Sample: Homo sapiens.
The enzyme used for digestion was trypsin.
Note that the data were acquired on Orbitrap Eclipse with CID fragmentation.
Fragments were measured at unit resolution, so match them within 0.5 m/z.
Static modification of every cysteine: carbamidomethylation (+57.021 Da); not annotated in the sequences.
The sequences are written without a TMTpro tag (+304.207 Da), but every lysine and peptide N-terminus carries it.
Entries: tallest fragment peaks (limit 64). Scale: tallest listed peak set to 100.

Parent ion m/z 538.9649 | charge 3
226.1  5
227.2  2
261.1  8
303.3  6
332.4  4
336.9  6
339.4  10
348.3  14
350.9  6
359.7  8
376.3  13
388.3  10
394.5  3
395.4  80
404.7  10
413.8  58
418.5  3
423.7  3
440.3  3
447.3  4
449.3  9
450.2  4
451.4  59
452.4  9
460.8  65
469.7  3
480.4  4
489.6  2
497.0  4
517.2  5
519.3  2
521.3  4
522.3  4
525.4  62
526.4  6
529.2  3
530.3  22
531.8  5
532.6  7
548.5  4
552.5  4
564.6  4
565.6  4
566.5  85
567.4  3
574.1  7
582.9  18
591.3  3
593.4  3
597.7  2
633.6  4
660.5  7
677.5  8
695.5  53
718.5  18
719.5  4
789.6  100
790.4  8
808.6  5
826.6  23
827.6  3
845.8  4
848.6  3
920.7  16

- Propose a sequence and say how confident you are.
  INWAMEDK [secure]

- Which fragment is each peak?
  789.6 is b4, 566.5 is y2, 395.4 is b4(2+), 460.8 is b5(2+), 525.4 is b6(2+), 451.4 is y1, 413.8 is y4(2+), 695.5 is y3, 826.6 is y4, 718.5 is b3, 582.9 is b7(2+), 920.7 is b5, 348.3 is y3(2+), 452.4 is y1 isotope, 449.3 is y5(2+), 677.5 is y3-18, 548.5 is y2-18, 719.5 is b3 isotope, 418.5 is b1, 567.4 is y2 isotope, 827.6 is y4 isotope